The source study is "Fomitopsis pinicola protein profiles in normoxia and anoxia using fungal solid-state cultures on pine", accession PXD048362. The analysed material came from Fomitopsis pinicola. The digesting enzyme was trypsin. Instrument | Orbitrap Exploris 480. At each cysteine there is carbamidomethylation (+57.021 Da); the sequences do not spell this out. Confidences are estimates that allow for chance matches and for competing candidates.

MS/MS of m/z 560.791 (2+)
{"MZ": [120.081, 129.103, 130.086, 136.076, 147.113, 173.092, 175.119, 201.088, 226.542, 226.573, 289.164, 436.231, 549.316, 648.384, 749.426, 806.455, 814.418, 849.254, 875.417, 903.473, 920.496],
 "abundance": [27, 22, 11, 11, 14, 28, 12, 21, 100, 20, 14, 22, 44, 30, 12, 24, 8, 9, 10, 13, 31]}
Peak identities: 120.081 = imm. F | 173.092 = a2 | 175.119 = y1 | 201.088 = b2 | 289.164 = y3 | 436.231 = y4 | 549.316 = y5 | 648.384 = y6 | 749.426 = y7 | 806.455 = y8 | 814.418 = b8-H2O | 903.473 = y9-NH3 | 920.496 = y9
Peptide: AENGTVLFGGR (0.99)
Molecular formula: C48H77N15O16 | Monoisotopic mass: 1119.5673 Da | Share of listed intensity explained: 59% | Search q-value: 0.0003 | Neutral mass: 1119.567 Da